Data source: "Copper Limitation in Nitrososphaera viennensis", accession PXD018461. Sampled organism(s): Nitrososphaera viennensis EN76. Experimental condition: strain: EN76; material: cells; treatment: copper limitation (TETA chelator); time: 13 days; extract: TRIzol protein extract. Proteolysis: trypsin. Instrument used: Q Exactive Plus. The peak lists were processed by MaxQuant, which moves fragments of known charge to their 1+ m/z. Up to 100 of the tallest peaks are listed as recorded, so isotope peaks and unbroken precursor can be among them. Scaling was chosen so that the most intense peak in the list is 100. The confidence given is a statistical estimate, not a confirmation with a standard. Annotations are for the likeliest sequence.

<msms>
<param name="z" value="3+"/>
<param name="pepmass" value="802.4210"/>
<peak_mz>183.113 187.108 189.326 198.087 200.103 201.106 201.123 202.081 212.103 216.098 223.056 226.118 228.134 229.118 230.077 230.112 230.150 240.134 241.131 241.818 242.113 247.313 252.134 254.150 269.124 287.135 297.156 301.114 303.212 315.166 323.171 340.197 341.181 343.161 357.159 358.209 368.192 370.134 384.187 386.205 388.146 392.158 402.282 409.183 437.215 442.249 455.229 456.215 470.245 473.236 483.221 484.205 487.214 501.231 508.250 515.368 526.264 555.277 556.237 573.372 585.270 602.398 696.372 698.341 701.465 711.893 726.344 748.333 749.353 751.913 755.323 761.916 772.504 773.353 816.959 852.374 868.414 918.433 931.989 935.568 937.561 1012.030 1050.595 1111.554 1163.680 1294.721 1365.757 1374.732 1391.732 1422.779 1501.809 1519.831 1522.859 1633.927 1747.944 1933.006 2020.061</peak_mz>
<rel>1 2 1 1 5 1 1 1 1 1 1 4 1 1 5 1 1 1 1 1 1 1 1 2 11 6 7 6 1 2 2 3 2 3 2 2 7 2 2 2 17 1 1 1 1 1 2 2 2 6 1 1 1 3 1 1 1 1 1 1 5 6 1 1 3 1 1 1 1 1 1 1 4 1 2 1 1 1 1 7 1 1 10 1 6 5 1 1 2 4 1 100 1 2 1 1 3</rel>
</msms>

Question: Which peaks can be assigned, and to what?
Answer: 183.11 SL-H2O internal | 187.11 SV internal | 200.10 b3 | 201.11 b3 iso1 | 201.12 SL internal | 202.08 ND-CO internal | 212.10 AAS-H2O internal | 226.12 PGA internal | 229.12 DI internal | 230.08 ND internal | 230.11 AAS internal | 269.12 b4-H2O | 287.14 b4 | 301.11 AND internal | 303.21 y2 | 343.16 NDI internal | 357.16 PGAM internal | 358.21 a5 | 368.19 b5-H2O | 386.21 b5 | 388.15 SAND internal | 402.28 y3 | 455.23 b6-H2O | 470.25 PGAMI internal | 473.24 b6 | 515.37 y4 | 526.26 b7-H2O | 585.27 PGAMID internal | 602.40 y5 | 701.47 y6 | 711.89 y13 2+ | 751.91 y14-NH3 2+ | 772.50 y7 | 816.96 y15 2+ | 868.41 b10-H2O | 935.57 y8 | 1050.60 y9 | 1163.68 y10 | 1294.72 y11 | 1365.76 y12 | 1422.78 y13 | 1501.81 y14-H2O | 1519.83 y14 | 1747.94 y16 | 1933.01 y18 | 2020.06 y19

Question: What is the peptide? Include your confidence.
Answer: GAASVSANDIPGAMIDYAVSLVRK
Est. probability: 0.99

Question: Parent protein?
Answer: Lysine biosynthesis enzyme (lysX2, A0A060HKA9), residues 264 to 287.